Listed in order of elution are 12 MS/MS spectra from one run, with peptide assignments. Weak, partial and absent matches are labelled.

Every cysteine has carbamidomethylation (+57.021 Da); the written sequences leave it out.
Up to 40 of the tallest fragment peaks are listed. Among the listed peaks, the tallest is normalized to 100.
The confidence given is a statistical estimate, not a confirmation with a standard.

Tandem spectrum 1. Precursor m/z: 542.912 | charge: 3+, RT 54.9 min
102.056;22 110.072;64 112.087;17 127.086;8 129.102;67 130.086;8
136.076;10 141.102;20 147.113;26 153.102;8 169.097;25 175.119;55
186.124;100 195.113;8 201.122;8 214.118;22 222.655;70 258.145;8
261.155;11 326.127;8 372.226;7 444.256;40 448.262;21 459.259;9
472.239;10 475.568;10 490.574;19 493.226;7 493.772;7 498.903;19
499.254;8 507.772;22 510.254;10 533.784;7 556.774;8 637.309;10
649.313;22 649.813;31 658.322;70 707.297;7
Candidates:
* NVADDTRS[Phospho]EDLRR [weak]
* NVADDT[Phospho]RSEDLRR [very weak]
The site of the modification is ambiguous.
Source protein: Serine/arginine-rich splicing factor 10 (SRSF10, O75494)
Assigned peaks (top candidate): 102.056 is imm(E), 112.087 is imm(R-NH3), 175.119 is y(1), 186.124 is a(2), 214.118 is b(2), 222.655 is y(3)++, 507.772 is y(8)-H3PO4++, 510.254 is precursor-H3PO4+++, 556.774 is y(8)++, 658.322 is y(11)-H3PO4++, 707.297 is y(11)++

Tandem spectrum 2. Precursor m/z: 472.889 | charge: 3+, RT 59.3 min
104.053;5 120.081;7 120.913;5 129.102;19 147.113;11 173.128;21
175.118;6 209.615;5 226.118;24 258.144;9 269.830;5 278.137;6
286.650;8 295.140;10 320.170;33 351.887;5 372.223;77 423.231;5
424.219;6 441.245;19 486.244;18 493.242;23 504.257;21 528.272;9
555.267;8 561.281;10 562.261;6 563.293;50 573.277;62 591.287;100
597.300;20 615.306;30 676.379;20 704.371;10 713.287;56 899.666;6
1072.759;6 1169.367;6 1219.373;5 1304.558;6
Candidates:
* RYPSSISSS[Phospho]PQK [strong]
* RYPSSISS[Phospho]SPQK [very weak]
The site of the modification is ambiguous.
Intensity explained: 75%; Source protein: Ubiquitin-associated protein 2-like (UBAP2L, Q14157)
Assigned peaks (top candidate): 129.102 is y(1)-H2O, 147.113 is y(1), 226.118 is int. PQ, 258.144 is y(2)-NH3, 320.170 is b(2), 372.223 is y(3), 441.245 is y(4)-H3PO4, 486.244 is b(4)-H2O, 504.257 is b(4), 528.272 is y(5)-H3PO4, 563.293 is a(5), 573.277 is b(5)-H2O, 591.287 is b(5), 615.306 is y(6)-H3PO4, 676.379 is a(6), 704.371 is b(6), 713.287 is y(6)

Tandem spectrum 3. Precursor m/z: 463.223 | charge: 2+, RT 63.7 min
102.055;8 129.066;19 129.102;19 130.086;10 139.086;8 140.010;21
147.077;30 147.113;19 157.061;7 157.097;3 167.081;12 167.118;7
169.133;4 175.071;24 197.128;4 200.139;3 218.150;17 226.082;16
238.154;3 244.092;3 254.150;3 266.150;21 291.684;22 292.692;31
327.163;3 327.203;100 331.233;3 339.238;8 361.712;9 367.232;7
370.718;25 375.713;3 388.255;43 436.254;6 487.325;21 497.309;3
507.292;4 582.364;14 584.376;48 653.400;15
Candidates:
* SSS[Phospho]PVGLAK [very strong]
Intensity explained: 70%; Source protein: Eukaryotic translation initiation factor 4E transporter (EIF4ENIF1, Q9NRA8)
Assigned peaks: 129.102 is y(1)-H2O, 130.086 is y(1)-NH3, 147.077 is a(2), 147.113 is y(1), 157.061 is b(2)-H2O, 157.097 is int. VG, 169.133 is int. PV-CO, 175.071 is b(2), 197.128 is int. PV, 200.139 is y(2)-H2O, 218.150 is y(2), 244.092 is b(3)-H3PO4, 254.150 is int. PVG, 292.692 is y(6)++, 327.203 is y(7)-H3PO4++, 331.233 is y(3), 367.232 is int. PVGL, 370.718 is y(8)-H3PO4++, 388.255 is y(4), 487.325 is y(5), 584.376 is y(6), 653.400 is y(7)-H3PO4

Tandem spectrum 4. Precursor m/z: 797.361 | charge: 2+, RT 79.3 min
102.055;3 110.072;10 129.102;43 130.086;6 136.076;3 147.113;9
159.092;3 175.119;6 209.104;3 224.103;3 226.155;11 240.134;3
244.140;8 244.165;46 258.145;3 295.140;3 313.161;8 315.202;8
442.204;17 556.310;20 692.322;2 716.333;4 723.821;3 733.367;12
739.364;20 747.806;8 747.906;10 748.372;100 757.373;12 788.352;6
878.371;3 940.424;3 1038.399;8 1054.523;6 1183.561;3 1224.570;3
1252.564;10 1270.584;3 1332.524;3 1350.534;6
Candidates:
* RSS[Phospho]EPQLCPGSAPK [strong]
* RS[Phospho]SEPQLCPGSAPK [very weak]
The site of the modification is ambiguous.
Intensity explained: 75%; Source protein: SH2 domain-containing protein 3C (SH2D3C, Q8N5H7)
Assigned peaks (top candidate): 102.055 is imm(E), 129.102 is y(1)-H2O, 130.086 is y(1)-NH3, 147.113 is y(1), 226.155 is y(2)-H2O, 244.140 is b(2), 244.165 is y(2), 313.161 is b(3)-H3PO4, 315.202 is y(3), 442.204 is b(4)-H3PO4, 556.310 is y(6), 716.333 is y(7), 748.372 is precursor-H3PO4++, 788.352 is precursor-H2O++, 878.371 is b(7), 940.424 is b(8)-H3PO4, 1038.399 is b(8), 1054.523 is y(10), 1183.561 is y(11), 1252.564 is b(12)-H3PO4, 1332.524 is b(12)-H2O, 1350.534 is b(12)

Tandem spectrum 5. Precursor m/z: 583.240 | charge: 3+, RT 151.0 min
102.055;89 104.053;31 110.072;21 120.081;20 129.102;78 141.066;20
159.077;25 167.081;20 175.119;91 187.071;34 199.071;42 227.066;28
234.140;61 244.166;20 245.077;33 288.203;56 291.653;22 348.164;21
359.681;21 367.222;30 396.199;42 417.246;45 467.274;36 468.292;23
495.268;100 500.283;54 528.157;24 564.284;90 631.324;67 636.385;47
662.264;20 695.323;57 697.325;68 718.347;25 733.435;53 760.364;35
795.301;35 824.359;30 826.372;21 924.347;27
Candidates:
* [Acetyl]-ARGS[Phospho]VSDEEMM[Oxidation]ELR [strong]
Intensity explained: 64%; Source protein: Plastin-2 (LCP1, P13796)
Assigned peaks: 102.055 is imm(E), 104.053 is imm(M), 175.119 is y(1), 227.066 is int. DE-H2O, 245.077 is int. DE, 288.203 is y(2), 291.653 is b(6)-H3PO4++, 348.164 is y(5)++, 396.199 is b(4)-H3PO4, 417.246 is y(3), 495.268 is b(5)-H3PO4, 500.283 is y(4)-CH4SO, 564.284 is y(4), 631.324 is y(5)-CH4SO, 662.264 is b(6)-H2O, 695.323 is y(5), 697.325 is b(7)-H3PO4, 760.364 is y(6)-CH4SO, 795.301 is b(7), 824.359 is y(6), 826.372 is b(8)-H3PO4, 924.347 is b(8)

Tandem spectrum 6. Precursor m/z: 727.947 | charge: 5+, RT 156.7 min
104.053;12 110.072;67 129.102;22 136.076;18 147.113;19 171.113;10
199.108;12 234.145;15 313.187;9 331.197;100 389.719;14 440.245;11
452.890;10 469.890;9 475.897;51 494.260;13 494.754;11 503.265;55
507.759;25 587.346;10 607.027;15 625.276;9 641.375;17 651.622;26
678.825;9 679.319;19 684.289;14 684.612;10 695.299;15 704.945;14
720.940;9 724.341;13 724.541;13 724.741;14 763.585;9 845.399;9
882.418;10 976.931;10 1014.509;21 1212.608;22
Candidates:
* RGLLSNHTGS[Phospho]PRS[Phospho]PSTTYLHTPTPSEDAAIPSK [very weak]
* RGLLSNHTGS[Phospho]PRSPSTTYLHT[Phospho]PTPSEDAAIPSK [very weak]
* RGLLSNHTGS[Phospho]PRSPS[Phospho]TTYLHTPTPSEDAAIPSK [very weak]
* RGLLSNHTGS[Phospho]PRSPSTT[Phospho]YLHTPTPSEDAAIPSK [very weak]
The site of the modification is ambiguous.
Assigned peaks (top candidate): 110.072 is imm(H), 129.102 is y(1)-H2O, 136.076 is imm(Y), 147.113 is y(1), 171.113 is int. GL, 199.108 is int. TP, 234.145 is y(2), 313.187 is y(3)-H2O, 331.197 is y(3), 389.719 is b(7)++, 440.245 is b(8)++, 452.890 is b(12)+++, 503.265 is b(10)-H3PO4++, 507.759 is y(10)++, 641.375 is b(6), 678.825 is b(12)++, 724.341 is precursor-H2O^5, 724.541 is precursor-NH3^5, 724.741 is precursor-NH3^5 isotope, 1014.509 is y(10), 1212.608 is y(12)

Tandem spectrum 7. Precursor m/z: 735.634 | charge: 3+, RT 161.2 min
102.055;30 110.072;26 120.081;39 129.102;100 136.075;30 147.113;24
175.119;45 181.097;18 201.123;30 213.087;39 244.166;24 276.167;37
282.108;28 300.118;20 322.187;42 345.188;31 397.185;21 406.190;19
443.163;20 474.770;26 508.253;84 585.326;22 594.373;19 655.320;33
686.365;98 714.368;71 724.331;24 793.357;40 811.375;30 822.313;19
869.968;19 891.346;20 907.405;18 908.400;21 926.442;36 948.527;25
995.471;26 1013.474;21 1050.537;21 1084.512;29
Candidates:
* KLDVEEPDSANSS[Phospho]FYS[Phospho]TR [strong]
* KLDVEEPDSANS[Phospho]SFYS[Phospho]TR [very weak]
The site of the modification is ambiguous.
Intensity explained: 50%; Source protein: Nuclear mitotic apparatus protein 1 (NUMA1, Q14980)
Assigned peaks (top candidate): 102.055 is imm(E), 120.081 is imm(F), 136.075 is imm(Y), 175.119 is y(1), 213.087 is int. PD, 276.167 is y(2), 282.108 is int. PDS-H2O, 300.118 is int. PDS, 345.188 is y(3)-H3PO4, 443.163 is y(3), 508.253 is y(4)-H3PO4, 585.326 is b(5), 655.320 is y(5)-H3PO4, 714.368 is b(6), 822.313 is y(6)-H3PO4, 926.442 is b(8), 995.471 is b(9)-H2O, 1013.474 is b(9), 1084.512 is b(10)

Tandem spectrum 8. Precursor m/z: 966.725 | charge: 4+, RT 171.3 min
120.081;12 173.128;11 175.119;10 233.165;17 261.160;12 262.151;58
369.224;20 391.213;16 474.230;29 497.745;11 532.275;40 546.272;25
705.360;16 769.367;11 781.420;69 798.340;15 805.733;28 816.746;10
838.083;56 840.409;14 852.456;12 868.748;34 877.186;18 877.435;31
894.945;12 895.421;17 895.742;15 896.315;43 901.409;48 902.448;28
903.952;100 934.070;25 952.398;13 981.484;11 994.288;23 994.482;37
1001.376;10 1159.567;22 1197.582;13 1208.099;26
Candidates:
* IFPPETSASVAAT[Phospho]PPPSTASAPAAVNSSASADKPLSNM[Oxidation]K [very weak]
* IFPPETSAS[Phospho]VAATPPPSTASAPAAVNSSASADKPLSNM[Oxidation]K [very weak]
* IFPPETS[Phospho]ASVAATPPPSTASAPAAVNSSASADKPLSNM[Oxidation]K [very weak]
* IFPPET[Phospho]SASVAATPPPSTASAPAAVNSSASADKPLSNM[Oxidation]K [very weak]
The site of the modification is ambiguous.
Assigned peaks (top candidate): 120.081 is imm(F), 233.165 is a(2), 261.160 is b(2), 705.360 is y(6), 805.733 is y(25)+++, 838.083 is y(26)+++, 902.448 is y(18)++, 981.484 is y(20)++, 1159.567 is y(24)++, 1208.099 is y(25)++

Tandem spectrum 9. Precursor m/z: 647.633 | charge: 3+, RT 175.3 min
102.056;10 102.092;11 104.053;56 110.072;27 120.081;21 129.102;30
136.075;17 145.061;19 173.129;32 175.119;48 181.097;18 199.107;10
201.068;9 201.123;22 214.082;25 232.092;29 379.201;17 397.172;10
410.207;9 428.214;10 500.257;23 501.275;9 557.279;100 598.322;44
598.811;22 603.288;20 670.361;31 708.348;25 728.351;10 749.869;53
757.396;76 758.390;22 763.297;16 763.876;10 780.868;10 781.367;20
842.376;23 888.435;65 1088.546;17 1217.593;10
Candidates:
* SGSLT[Phospho]PTESIMSLGTHSR [very strong]
Intensity explained: 70%; Source protein: Trafficking kinesin-binding protein 1 (TRAK1, Q9UPV9)
Assigned peaks: 102.056 is imm(E), 104.053 is imm(M), 110.072 is imm(H), 145.061 is b(2), 173.129 is int. SL-CO, 175.119 is y(1), 181.097 is int. PT-H2O, 199.107 is int. PT, 201.123 is int. SL, 214.082 is b(3)-H2O, 232.092 is b(3), 379.201 is y(7)++, 428.214 is b(5)-H3PO4, 500.257 is y(4), 557.279 is y(5), 670.361 is y(6), 708.348 is y(13)++, 749.869 is y(14)-H3PO4++, 757.396 is y(7), 888.435 is y(8), 1088.546 is y(10), 1217.593 is y(11)

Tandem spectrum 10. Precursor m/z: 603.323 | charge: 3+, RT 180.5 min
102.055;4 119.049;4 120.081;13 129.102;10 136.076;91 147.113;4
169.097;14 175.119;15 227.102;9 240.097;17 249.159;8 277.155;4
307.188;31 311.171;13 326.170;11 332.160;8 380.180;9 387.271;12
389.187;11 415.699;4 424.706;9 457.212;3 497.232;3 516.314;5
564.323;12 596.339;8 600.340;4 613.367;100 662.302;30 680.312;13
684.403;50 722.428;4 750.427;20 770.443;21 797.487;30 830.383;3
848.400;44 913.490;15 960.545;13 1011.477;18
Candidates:
* RS[Phospho]VVGTPAYLAPEVLR [moderate]
* RSVVGT[Phospho]PAYLAPEVLR [very weak]
The site of the modification is ambiguous.
Assigned peaks (top candidate): 102.055 is imm(E), 136.076 is imm(Y), 169.097 is int. PA, 175.119 is y(1), 227.102 is int. PE, 249.159 is int. YL-CO, 277.155 is int. YL, 307.188 is y(5)++, 326.170 is int. PEV, 332.160 is int. PAY, 380.180 is b(7)-H2O++, 387.271 is y(3), 389.187 is b(7)++, 415.699 is b(8)-H2O++, 424.706 is b(8)++, 497.232 is b(9)-H2O++, 516.314 is y(4), 596.339 is y(5)-NH3, 613.367 is y(5), 662.302 is b(6)-H2O, 680.312 is b(6), 684.403 is y(6), 750.427 is b(8)-H3PO4, 797.487 is y(7), 830.383 is b(8)-H2O, 848.400 is b(8), 913.490 is b(9)-H3PO4, 960.545 is y(8)

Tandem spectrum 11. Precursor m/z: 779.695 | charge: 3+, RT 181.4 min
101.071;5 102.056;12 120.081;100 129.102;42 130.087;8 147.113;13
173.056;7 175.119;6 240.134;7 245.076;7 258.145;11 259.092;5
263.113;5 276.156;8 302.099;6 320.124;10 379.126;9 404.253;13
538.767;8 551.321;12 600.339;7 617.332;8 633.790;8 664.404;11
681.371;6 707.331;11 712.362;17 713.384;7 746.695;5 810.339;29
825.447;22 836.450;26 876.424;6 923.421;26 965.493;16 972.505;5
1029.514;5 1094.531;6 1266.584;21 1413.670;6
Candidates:
* KVQS[Phospho]TADIFGDEEGDLFKEK picked at isotope +1 [strong]
Intensity explained: 88%
Assigned peaks: 101.071 is imm(Q), 102.056 is imm(E), 120.081 is imm(F), 129.102 is y(1)-H2O, 130.087 is y(1)-NH3, 147.113 is y(1), 173.056 is int. GD, 245.076 is int. DE, 258.145 is y(2)-H2O, 259.092 is int. EE, 276.156 is y(2), 302.099 is int. GDE, 320.124 is int. FGD, 404.253 is y(3), 538.767 is y(9)-H2O++, 551.321 is y(4), 633.790 is y(11)++, 664.404 is y(5), 707.331 is y(12)++, 712.362 is b(7)-H3PO4, 746.695 is precursor-H3PO4+++, 810.339 is b(7), 825.447 is b(8)-H3PO4, 836.450 is y(7), 923.421 is b(8), 965.493 is y(8), 972.505 is b(9)-H3PO4, 1094.531 is y(9), 1266.584 is y(11), 1413.670 is y(12)

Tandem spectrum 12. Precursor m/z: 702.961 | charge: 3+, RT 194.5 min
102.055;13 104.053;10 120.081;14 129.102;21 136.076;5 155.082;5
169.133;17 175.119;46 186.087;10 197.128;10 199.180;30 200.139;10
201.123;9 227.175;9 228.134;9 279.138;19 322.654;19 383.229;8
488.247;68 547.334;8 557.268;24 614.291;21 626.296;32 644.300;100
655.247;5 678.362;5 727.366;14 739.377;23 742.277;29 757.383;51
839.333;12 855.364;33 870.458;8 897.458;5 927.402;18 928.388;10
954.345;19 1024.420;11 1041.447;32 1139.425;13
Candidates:
* LLS[Phospho]SNEDDANILSS[Phospho]PTDR [weak]
* LLSS[Phospho]NEDDANILSS[Phospho]PTDR [weak]
The site of the modification is ambiguous.
Source protein: Mediator of RNA polymerase II transcription subunit 24 (MED24, O75448)
Assigned peaks (top candidate): 102.055 is imm(E), 175.119 is y(1), 186.087 is int. AN, 199.180 is a(2), 200.139 is int. NI-CO, 201.123 is int. LS, 227.175 is b(2), 228.134 is int. NI, 279.138 is y(5)-H3PO4++, 322.654 is y(6)-H3PO4++, 383.229 is b(4)-H3PO4, 488.247 is y(4), 557.268 is y(5)-H3PO4, 644.300 is y(6)-H3PO4, 655.247 is y(5), 742.277 is y(6), 757.383 is y(7)-H3PO4, 855.364 is y(7), 927.402 is b(9)-H3PO4, 954.345 is b(8), 1041.447 is b(10)-H3PO4, 1139.425 is b(10)

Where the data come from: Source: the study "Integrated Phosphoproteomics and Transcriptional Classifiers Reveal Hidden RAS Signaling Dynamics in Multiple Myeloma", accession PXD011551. Derived from Homo sapiens. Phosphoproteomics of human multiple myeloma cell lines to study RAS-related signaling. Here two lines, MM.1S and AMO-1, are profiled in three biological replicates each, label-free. The sample: health: multiple myeloma; strain: MM.1S; extract: phosphopeptide enrichment (Fe3+-IMAC). Enzymatic digestion was performed using trypsin. These are HCD spectra acquired on Q Exactive Plus.